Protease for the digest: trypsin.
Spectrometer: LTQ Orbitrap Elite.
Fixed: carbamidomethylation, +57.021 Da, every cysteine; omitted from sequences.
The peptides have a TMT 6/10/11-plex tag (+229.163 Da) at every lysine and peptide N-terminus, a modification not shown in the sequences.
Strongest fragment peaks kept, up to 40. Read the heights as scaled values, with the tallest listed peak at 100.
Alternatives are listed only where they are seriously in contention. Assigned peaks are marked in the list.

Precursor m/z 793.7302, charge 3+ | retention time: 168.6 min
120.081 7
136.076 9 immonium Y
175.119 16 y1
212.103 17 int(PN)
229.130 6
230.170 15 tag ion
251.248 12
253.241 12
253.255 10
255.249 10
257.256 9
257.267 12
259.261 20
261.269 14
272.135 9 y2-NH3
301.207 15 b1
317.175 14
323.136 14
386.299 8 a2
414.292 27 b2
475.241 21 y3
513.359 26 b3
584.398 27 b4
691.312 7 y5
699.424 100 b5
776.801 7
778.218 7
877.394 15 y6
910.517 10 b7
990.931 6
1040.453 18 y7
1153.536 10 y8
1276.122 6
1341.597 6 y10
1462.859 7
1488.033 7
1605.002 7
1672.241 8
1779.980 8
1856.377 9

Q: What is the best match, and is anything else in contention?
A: {"AIVADPNQGMIYWTDWNR": "99%"}

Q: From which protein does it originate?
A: Nidogen (Entactin) (MGAL_10B075923, A0A8B6DPC7), residues 479 to 496.

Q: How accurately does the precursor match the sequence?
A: With a calculated m/z of 793.7300, the error comes to +0.3 ppm.